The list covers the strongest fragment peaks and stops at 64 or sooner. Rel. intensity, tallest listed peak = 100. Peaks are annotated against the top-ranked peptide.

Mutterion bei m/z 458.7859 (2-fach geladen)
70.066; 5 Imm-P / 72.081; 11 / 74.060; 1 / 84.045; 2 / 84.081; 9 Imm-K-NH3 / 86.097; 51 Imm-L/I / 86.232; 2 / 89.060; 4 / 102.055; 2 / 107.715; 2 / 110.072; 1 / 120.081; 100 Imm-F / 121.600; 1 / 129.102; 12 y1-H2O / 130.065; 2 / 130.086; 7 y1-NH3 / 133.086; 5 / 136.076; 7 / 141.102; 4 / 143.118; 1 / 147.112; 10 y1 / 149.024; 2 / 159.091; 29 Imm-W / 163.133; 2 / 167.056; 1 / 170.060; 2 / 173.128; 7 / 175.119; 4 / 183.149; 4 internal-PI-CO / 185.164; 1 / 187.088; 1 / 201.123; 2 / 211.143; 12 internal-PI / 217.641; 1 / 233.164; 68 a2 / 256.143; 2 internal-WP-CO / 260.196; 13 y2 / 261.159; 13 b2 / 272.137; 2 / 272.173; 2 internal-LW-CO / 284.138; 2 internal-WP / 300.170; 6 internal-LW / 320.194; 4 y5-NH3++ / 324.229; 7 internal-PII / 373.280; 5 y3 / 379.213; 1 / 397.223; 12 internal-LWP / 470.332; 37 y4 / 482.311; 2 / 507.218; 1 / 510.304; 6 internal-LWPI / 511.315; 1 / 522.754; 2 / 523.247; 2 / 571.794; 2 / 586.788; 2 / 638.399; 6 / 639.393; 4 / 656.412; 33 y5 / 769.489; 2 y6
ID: FLWPIIK
Confidence in the match: firm, 99%
Chemical formula: C49H73N9O8
Calculated mass: 915.5582 Da
Backbone bonds with an ion: 6 of 6
Source protein: glutathione transferase (100118227, A0A7M6UDL9)
Protein positions: 118-124
Observed mass: 915.557 Da

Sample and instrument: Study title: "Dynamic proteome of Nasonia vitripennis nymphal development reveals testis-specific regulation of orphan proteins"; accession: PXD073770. Species: Nasonia vitripennis. The peptides result from digestion with trypsin. Instrument | Q Exactive HF.